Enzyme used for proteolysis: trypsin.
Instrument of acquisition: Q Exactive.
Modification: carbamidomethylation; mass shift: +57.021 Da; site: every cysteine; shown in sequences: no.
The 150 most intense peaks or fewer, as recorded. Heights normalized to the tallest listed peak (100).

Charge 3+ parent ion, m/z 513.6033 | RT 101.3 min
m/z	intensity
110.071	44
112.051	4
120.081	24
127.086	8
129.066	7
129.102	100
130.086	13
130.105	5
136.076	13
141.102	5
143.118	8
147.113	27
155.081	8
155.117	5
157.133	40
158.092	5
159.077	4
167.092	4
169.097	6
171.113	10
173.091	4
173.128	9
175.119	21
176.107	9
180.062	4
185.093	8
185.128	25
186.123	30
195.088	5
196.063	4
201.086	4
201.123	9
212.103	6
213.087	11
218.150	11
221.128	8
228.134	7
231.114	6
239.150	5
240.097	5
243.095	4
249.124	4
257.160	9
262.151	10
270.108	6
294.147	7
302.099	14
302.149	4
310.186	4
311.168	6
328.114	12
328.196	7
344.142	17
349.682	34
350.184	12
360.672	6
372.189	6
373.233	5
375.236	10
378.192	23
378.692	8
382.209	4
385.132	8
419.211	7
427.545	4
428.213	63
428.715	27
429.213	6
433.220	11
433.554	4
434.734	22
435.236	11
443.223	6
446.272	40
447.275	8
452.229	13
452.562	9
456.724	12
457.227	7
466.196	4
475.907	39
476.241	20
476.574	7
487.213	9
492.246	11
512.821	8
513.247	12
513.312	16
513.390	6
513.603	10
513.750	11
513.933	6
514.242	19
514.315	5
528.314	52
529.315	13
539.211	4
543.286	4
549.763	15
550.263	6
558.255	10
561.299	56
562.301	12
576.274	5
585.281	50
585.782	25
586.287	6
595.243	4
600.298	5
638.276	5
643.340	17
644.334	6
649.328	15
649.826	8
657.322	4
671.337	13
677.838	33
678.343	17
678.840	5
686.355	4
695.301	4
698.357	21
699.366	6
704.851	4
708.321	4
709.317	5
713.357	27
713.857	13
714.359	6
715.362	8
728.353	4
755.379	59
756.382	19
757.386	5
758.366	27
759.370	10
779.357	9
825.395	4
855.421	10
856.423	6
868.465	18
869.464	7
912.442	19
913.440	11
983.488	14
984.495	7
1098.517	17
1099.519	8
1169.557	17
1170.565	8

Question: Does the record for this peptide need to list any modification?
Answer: No modification to report.

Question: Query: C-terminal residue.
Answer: That is arginine (R).

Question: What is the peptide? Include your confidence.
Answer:
#1 IAGKADDIGHDALSR (very strong, 99%)

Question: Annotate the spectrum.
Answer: 175.119 = y1+ +R; 262.151 = y2+ +S; 375.236 = y3+ +L; 446.272 = y4+ +A; 561.299 = y5+ +D; 698.357 = y6+ +H; 349.682 = y6++; 755.379 = y7+ +G; 378.192 = y7++; 868.465 = y8+ +I; 434.734 = y8++; 983.488 = y9+ +D; 492.246 = y9++; 1098.517 = y10+ +D; 549.763 = y10++; 1169.557 = y11+ +A; 585.281 = y11++; 649.328 = y12++ +K; 433.220 = y12+++; 677.838 = y13++ +G; 452.229 = y13+++; 713.357 = y14++ +A; 475.907 = y14+++; 185.128 = b2+ +IA; 671.337 = b7+; 158.092 = y1-NH3+; 543.286 = y5-H2O+; 576.274 = y11-H2O++; 704.851 = y14-NH3++; 157.133 = a2+; 513.603 = parent+++; 129.066 = int(AG); 167.092 = int(GH-CO); 173.128 = int(LS-CO); 186.123 = int(GK); 195.088 = int(GH); 201.123 = int(LS); 257.160 = int(AGK); 302.099 = int(ADD); 328.196 = int(AGKA); 344.142 = int(DDI); 372.189 = int(GKAD); 110.071 = immonium H; 350.184 = y6++ 13C; 378.692 = y7++ 13C; 433.554 = y12+++ 13C; 435.236 = y8++ 13C; 447.275 = y4+ 13C; 452.562 = y13+++ 13C; 476.241 = y14+++ 13C; 476.574 = y14+++ 13C2; 513.933 = parent+++ 13C; 550.263 = y10++ 13C; 562.301 = y5+ 13C; 585.782 = y11++ 13C; 586.287 = y11++ 13C2; 649.826 = y12++ 13C; 678.343 = y13++ 13C; 678.840 = y13++ 13C2; 699.366 = y6+ 13C; 713.857 = y14++ 13C; 714.359 = y14++ 13C2; 756.382 = y7+ 13C; 757.386 = y7+ 13C2; 869.464 = y8+ 13C; 984.495 = y9+ 13C; 1099.519 = y10+ 13C; 1170.565 = y11+ 13C
Probably mixed in: LGPDDPNVAK [z=2] - 147.113 = y1+; 171.113 = b2+; 218.150 = y2+; 528.314 = y5+; 643.340 = y6+; 709.317 = b7+; 758.366 = y7+; 855.421 = y8+; 912.442 = y9+